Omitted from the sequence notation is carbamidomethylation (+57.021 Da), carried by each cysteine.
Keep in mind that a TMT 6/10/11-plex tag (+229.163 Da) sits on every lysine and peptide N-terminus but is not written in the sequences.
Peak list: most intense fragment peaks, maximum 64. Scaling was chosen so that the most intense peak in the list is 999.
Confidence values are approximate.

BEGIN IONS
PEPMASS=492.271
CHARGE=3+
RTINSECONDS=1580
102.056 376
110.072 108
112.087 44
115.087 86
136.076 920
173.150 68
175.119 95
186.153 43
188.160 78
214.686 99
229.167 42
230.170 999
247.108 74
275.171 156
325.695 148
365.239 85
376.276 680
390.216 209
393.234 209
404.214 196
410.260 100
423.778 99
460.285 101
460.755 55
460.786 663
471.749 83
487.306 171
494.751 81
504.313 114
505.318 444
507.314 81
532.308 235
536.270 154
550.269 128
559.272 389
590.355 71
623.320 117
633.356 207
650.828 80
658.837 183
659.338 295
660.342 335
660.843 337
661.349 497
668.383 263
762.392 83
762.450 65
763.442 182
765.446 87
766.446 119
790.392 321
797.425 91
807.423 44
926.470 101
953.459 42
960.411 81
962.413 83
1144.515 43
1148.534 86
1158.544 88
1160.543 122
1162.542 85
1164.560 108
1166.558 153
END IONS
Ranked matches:
1. YREEYEK (0.99)
Modifications: only the fixed ones | Molecular formula: C61[13C]8H105N13[15N]2O20 | Monoisotopic mass: 1473.7869 Da | Share of listed intensity explained: 50% | Bonds covered: 6 of 6 | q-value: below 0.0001 | Neutral mass: 1473.791 Da | Stretches of unproven order: none
Assigned peaks:
ion	m/z
cleaved tag	230.170
imm Y	136.076
y1	376.276
b3-NH3	661.349
y2	505.318
imm E	102.056
b4-NH3	790.392
y3	668.383
b2-NH3	532.308
b1	393.234
b4++	404.214
y2-H2O	487.306
b2++	275.171
b6++	550.269
y5	926.470
y4	797.425
a1	365.239
imm R-NH3	112.087
b4	807.423
b5-NH3	953.459

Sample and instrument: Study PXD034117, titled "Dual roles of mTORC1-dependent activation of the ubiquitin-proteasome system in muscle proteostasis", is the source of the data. The sample was obtained from Mus musculus. Digestion was done with trypsin. The mass spectrometer used for acquisition was Q Exactive HF.